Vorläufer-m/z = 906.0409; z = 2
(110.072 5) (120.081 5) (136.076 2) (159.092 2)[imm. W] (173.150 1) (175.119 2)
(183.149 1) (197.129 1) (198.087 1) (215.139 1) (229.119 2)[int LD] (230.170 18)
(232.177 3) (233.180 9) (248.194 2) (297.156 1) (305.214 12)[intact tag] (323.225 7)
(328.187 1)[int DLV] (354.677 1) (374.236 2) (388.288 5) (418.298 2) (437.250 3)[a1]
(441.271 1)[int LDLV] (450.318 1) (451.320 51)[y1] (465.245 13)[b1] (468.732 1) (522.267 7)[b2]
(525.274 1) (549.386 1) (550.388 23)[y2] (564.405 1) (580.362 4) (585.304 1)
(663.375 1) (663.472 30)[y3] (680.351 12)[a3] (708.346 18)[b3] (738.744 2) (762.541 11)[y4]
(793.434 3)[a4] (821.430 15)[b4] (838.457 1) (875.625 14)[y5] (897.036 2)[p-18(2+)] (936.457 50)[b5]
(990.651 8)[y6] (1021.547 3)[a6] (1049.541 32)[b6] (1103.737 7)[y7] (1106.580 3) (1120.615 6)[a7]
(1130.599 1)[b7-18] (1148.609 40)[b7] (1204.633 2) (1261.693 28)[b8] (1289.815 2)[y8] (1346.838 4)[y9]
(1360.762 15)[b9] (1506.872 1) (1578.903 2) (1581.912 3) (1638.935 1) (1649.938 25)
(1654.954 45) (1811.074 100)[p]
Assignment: (tmtpro)-C(cam)GWLDLVLVK(tmtpro) 99%
Modifications: a TMTpro tag on the N-terminus, carbamidomethylation on C1 and a TMTpro tag on K10
Molecular formula: C72[13C]14H141N15[15N]4O20S
Mass error: +0.0 ppm
Backbone bonds with an ion: 9 of 9

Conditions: Source species: Python bivittatus. Conditions of this sample: material: heart ventricle tissue; mixed: pooled feeding timepoints (TMT multiplex). Proteolysis was carried out with trypsin. The instrument was Q Exactive HF-X. These are deconvoluted peaks, so an ion of higher charge, the precursor included, can appear at its 1+ m/z.